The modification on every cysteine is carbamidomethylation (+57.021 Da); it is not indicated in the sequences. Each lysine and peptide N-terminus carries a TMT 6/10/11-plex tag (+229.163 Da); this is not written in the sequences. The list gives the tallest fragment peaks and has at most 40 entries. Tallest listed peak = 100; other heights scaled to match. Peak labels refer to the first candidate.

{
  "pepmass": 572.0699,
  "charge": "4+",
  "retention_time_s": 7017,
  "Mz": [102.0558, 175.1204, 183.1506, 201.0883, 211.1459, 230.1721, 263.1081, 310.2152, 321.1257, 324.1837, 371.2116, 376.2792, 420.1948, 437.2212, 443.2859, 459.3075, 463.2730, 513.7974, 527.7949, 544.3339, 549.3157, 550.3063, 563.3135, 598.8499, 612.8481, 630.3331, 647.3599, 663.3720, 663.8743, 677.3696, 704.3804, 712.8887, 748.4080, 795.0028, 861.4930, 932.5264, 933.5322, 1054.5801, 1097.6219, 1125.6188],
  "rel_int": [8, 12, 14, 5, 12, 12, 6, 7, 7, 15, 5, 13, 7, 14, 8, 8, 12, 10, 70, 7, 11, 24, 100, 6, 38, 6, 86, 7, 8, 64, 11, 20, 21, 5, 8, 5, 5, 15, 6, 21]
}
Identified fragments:
| m/z | ion |
|---|---|
| 175.1204 | y1 |
| 437.2212 | y3 |
| 550.3063 | y4 |
| 647.3599 | y5 |
| 324.1837 | y5^2 |
| 748.4080 | y6 |
| 861.4930 | y7 |
| 932.5264 | y8 |
| 371.2116 | b4^2 |
| 463.2730 | b6^2 |
| 1054.5801 | b7 |
| 527.7949 | b7^2 |
| 1125.6188 | b8 |
| 563.3135 | b8^2 |
| 612.8481 | b9^2 |
| 677.3696 | b10^2 |
| 712.8887 | b11^2 |
| 321.1257 | y2-NH3 |
| 420.1948 | y3-NH3 |
| 630.3331 | y5-NH3 |
| 704.3804 | b11-NH3^2 |
| 1097.6219 | a8 |
| 183.1506 | internal PL-CO |
| 201.0883 | internal AE |
| 211.1459 | internal PL |
| 263.1081 | internal VM(+31.99) |
| 310.2152 | internal PLV |
| 102.0558 | immonium E |
| 230.1721 | intact tag |
| 933.5322 | y8+i |
Peptide call: RPEELAEAVEALTPLVM(+31.99)R
Certainty: 90%
Precursor mass error: +9.0 ppm
Explained intensity: 89%
Bonds covered: 12 of 17
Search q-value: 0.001
Stretches of unproven order: R1-E4, L5-A6, V16-M17

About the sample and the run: The sample under study is from Desulfitobacterium hafniense DCB-2. Proteins were cut into peptides with trypsin. Fragment spectra were generated by HCD and measured on Orbitrap Fusion Lumos.